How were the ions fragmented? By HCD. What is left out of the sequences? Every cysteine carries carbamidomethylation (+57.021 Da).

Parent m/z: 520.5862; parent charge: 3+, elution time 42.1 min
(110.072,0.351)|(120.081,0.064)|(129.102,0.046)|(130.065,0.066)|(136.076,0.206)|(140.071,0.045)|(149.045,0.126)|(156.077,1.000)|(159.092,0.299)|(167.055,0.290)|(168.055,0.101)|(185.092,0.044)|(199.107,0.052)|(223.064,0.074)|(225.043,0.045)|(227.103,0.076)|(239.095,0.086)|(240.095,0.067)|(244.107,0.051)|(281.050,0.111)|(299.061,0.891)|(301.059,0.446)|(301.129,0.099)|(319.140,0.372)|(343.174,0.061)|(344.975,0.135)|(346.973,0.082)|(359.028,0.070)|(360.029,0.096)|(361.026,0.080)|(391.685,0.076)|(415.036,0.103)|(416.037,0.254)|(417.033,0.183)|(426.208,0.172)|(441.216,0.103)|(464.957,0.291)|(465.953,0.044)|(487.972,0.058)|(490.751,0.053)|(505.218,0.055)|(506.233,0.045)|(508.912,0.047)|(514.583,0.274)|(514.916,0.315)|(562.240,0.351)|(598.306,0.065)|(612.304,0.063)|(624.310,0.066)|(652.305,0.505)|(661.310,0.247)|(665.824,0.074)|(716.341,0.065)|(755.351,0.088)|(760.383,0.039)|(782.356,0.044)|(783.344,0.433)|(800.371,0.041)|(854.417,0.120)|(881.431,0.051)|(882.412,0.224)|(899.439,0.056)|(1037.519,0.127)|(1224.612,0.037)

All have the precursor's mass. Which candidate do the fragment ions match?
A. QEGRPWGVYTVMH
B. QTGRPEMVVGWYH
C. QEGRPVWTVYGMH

QTGRPEMVVGWYH, candidate B.

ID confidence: 0.99
Assigned peaks:
156.077,y1
652.305,b6-NH3
783.344,b7-NH3
319.140,y2
562.240,y4
110.072,imm. H
514.916,parent-H2O 3+ 13C
159.092,imm. W
514.583,parent-H2O 3+
661.310,y5
882.412,b8-NH3
136.076,imm. Y
426.208,b4-NH3
1037.519,b10-H2O
441.216,b8-H2O 2+
301.129,y2-H2O
391.685,b7-H2O 2+
227.103,internal-PE
665.824,y11 2+
716.341,y12 2+
612.304,b11-H2O 2+
343.174,internal-VGW
899.439,b8
505.218,y3
490.751,b9-H2O 2+
199.107,internal-PE-CO
244.107,internal-GW
881.431,b8-H2O
782.356,b7-H2O
800.371,b7
760.383,y6